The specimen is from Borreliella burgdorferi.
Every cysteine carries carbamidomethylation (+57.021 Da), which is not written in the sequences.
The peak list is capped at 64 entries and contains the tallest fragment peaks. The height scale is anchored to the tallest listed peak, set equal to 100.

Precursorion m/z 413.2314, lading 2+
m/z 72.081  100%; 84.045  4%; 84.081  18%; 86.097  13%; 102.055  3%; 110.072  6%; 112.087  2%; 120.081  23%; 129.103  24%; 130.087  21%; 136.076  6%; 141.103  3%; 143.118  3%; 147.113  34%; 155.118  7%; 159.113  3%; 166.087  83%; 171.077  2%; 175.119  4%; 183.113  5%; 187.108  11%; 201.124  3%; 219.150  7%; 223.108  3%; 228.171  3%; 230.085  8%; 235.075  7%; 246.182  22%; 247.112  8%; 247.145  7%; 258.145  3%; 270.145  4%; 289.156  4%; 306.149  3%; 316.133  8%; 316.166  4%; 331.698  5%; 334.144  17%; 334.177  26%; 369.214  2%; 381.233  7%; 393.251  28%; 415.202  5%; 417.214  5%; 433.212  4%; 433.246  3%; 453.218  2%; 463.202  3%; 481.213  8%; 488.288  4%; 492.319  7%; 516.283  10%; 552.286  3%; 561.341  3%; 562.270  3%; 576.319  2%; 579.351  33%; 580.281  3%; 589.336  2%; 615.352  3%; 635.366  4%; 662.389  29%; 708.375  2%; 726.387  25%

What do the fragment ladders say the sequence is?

The precursor at m/z 413.2314 with charge 2+ has a neutral mass of 824.448 Da.

y ions: C-terminus first, starting mass water plus a proton (19.018):
y1 147.113: +128.095 = K
y2 246.182: +99.069 = V
y3 393.251: +147.069 = F
y4 492.319: +99.068 = V
y5 579.351: +87.032 = S
y6 726.387: +147.036 = M(+15.99)
Gap between the last y ion and the whole peptide (MH+): 99.07 = V

Start at 1.007 (a proton) and follow the b series from the N-terminus:
b2 247.112: +246.105 = perhaps M(+15.99) + V (order unknown)
b3 334.144: +87.032 = S
b4 433.212: +99.068 = V
b5 580.281: +147.069 = F
Remaining mass between the last b ion and MH+ - H2O: 227.16 = perhaps K + V (order unknown)

Peptide: VM[Oxidation]SVFVK | calculated mass: 824.447 Da.

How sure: very high, 99%
Fragment assignments: immonium V (72.081), immonium K-NH3 (84.081), immonium F (120.081), y1-H2O (129.103), y1-NH3 (130.087), y1 (147.113), int. SV-CO (159.113), b2-CH4SO (183.113), int. SV (187.108), int. VF-CO (219.150), y2-H2O (228.171), int. M[Oxidation]S (235.075), y2 (246.182), b2 (247.112), int. VF (247.145), b3-CH4SO (270.145), a3 (306.149), b3-H2O (316.133), int. SVF-H2O (316.166), b3 (334.144), int. SVF (334.177), b4-CH4SO (369.214), p-CH4SO²⁺ (381.233), y3 (393.251), b4-H2O (415.202), b4 (433.212), int. SVFV (433.246), int. M[Oxidation]SVF (481.213), y4 (492.319), b5-CH4SO (516.283), a5 (552.286), y5-H2O (561.341), b5-H2O (562.270), y5 (579.351), b5 (580.281), b6-CH4SO (615.352), y6-CH4SO (662.389), y6-H2O (708.375), y6 (726.387)